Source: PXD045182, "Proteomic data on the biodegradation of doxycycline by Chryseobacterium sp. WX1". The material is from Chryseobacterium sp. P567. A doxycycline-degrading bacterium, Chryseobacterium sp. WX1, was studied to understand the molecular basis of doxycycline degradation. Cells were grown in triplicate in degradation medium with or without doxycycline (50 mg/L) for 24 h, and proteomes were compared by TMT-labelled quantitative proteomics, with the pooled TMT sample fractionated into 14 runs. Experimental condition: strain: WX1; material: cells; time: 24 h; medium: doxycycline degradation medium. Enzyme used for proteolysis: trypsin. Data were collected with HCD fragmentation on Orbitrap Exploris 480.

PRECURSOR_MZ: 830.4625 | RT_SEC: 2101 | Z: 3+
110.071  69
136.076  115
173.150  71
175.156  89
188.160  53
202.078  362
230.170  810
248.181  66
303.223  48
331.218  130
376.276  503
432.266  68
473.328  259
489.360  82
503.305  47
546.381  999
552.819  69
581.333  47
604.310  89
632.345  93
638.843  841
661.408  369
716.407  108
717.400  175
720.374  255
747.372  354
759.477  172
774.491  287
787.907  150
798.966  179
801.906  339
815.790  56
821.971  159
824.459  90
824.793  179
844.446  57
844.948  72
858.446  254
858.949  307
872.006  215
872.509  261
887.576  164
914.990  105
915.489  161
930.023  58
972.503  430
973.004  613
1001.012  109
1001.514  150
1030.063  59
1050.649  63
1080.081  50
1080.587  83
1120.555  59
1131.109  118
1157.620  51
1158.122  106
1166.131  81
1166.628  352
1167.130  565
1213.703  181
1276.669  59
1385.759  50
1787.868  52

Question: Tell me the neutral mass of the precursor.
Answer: The expression (m/z − 1.00728) × 3 evaluates to 2488.366 Da.

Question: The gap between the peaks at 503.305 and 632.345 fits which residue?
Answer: Subtraction gives 129.040, which matches the residue mass of glutamate (E) (129.043).

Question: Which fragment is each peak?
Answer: 376.276 [y1 +K[TMT6plex]], 489.360 [y2 +I], 546.381 [y3 +G], 661.408 [y4 +N[Deamidated]], 774.491 [y5 +L], 887.576 [y6 +L], 1050.649 [y7 +Y], 1213.703 [y8 +Y], 1385.759 [y10 +GD], 872.006 [y11 2+ +K[TMT6plex]], 1080.081 [y15 2+], 331.218 [b1 +[TMT6plex]-T], 432.266 [b2 +T], 503.305 [b3 +A], 632.345 [b4 +E], 747.372 [b5 +D], 552.819 [b6 2+ +K[TMT6plex]], 581.333 [b7 2+ +G], 1276.669 [b8 +D], 638.843 [b8 2+], 720.374 [b9 2+ +Y], 801.906 [b10 2+ +Y], 858.446 [b11 2+ +L], 914.990 [b12 2+ +L], 972.503 [b13 2+ +N[Deamidated]], 1001.012 [b14 2+ +G], 303.223 [a1], 824.459 [parent-H2O 3+], 824.793 [parent-NH3 3+], 136.076 [immonium Y], 230.170 [intact tag], 858.949 [b11 2+ M+1], 872.509 [y11 2+ M+1], 915.489 [b12 2+ M+1], 973.004 [b13 2+ M+1], 1001.514 [b14 2+ M+1], 1080.587 [y15 2+ M+1]

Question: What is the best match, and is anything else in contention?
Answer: [TMT6plex]-TTAEDK[TMT6plex]GDYYLLN[Deamidated]GIK[TMT6plex] (confidence 99%)

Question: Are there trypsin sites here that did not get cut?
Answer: 1, on the C-terminal side of K6.

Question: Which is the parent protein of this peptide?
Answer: Cyclohex-1-ene-1-carbonyl-CoA dehydrogenase (AOB46_04740, A0A0N0IXF9, Chryseobacterium indologenes), residues 139 to 154 (other genes whose proteins hold it: 5).

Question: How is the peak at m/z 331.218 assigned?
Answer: The ion observed at m/z 331.218 is b1. It represents the first residue (T), charge 1+.

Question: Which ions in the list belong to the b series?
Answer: b1, b2, b3, b4, b5, b6, b7, b8, b9, b10, b11, b12, b13 and b14.